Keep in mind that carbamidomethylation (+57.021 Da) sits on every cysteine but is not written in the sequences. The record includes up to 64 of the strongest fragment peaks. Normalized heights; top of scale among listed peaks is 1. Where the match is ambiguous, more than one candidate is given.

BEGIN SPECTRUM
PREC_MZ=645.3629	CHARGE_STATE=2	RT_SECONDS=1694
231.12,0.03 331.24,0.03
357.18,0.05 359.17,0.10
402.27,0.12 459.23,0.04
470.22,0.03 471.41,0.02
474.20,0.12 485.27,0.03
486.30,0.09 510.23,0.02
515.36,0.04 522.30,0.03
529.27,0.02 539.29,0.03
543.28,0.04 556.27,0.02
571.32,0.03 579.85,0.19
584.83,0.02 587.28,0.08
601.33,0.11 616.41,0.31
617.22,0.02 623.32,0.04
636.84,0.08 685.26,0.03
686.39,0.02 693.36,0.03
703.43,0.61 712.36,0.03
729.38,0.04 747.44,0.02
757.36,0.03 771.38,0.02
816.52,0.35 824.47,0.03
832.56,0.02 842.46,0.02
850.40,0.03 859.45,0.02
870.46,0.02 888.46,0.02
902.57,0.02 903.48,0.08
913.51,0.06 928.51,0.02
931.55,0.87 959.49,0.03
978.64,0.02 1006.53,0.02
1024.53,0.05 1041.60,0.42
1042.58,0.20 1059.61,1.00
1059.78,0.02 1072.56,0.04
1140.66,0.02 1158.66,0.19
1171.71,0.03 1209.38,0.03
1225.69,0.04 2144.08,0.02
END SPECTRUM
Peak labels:
331.24 y3 +IAK
402.27 y4 +A
515.36 y5 +I
616.41 y6 +T
703.43 y7 +S
816.52 y8 +L
931.55 y9 +D
1059.61 y10 +Q
1158.66 y11 +V
231.12 b2 +MV
359.17 b3 +Q
474.20 b4 +D
587.28 b5 +L
888.46 b8 +STI
959.49 b9 +A
1072.56 b10 +I
1041.60 y10-H2O
1042.58 y10-NH3
1140.66 y11-H2O
571.32 y11-NH3++
757.36 b7-H2O
636.84 precursor-NH3++
357.18 internal QDL
Interpretation: MVQDLSTIAIAK (very high)
Mods: none
Chemical formula: C56H100N14O18S
Calculated monoisotopic mass: 1288.7061 Da
Precursor mass error: +4.0 ppm
Bonds covered: 10 of 11
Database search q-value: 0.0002
Neutral mass: 1288.711 Da
Order taken from the database: A11-K12

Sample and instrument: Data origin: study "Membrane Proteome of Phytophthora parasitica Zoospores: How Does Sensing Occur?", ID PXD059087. The sample under study is from Phytophthora nicotianae. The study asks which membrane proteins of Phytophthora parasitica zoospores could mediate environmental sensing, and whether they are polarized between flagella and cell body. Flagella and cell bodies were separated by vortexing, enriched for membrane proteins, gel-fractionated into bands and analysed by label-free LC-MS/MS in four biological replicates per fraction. Experimental condition: material: zoospore flagella membrane fraction; time: zoospore stage; medium: V8 liquid medium, then 2% water agar for 7 days, zoospores released in water; extract: membrane-enriched (Mem-PER), SDS-PAGE gel band in-gel tryptic digest. The protease here was trypsin. Which instrument? timsTOF Pro.